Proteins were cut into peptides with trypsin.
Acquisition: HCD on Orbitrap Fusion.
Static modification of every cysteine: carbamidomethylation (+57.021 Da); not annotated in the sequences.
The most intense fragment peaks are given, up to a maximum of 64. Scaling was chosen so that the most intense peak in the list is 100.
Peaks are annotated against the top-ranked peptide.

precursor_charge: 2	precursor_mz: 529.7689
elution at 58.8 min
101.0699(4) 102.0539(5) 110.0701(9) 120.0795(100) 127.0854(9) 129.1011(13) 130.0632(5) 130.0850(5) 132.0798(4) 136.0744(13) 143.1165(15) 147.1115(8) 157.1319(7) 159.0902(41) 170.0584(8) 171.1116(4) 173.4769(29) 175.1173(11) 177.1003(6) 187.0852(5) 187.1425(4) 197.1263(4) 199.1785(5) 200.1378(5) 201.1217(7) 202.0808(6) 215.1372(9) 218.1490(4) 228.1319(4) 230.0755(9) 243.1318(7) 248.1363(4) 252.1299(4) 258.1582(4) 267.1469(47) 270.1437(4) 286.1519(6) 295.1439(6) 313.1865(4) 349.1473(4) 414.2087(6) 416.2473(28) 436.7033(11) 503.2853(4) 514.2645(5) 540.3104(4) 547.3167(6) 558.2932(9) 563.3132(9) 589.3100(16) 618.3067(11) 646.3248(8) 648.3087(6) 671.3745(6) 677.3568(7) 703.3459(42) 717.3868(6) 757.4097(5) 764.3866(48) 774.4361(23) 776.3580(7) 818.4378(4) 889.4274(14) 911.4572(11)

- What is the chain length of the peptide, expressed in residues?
  9 residues long.

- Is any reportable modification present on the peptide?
  No, none.

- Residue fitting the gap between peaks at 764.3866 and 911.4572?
  That is a gap of 147.0706, so it matches phenylalanine (F) (residue mass 147.0684).

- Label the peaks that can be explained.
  {"147.1115": "y1 +K", "218.1490": "y2 +A", "416.2473": "y4 +PT", "563.3132": "y5 +F", "677.3568": "y6 +N", "764.3866": "y7 +S", "911.4572": "y8 +F", "295.1439": "b2 +FF", "129.1011": "y1-H2O", "130.0850": "y1-NH3", "200.1378": "y2-H2O", "201.1217": "y2-NH3", "267.1469": "a2", "270.1437": "internal PTA", "349.1473": "internal FSN", "120.0795": "imm. F"}

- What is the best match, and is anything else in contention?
  FFSNFPTAK
ID confidence: 99%

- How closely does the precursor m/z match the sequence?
  Since the calculated m/z is 529.7689, the error works out to 0.0 ppm.

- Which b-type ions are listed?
  b2.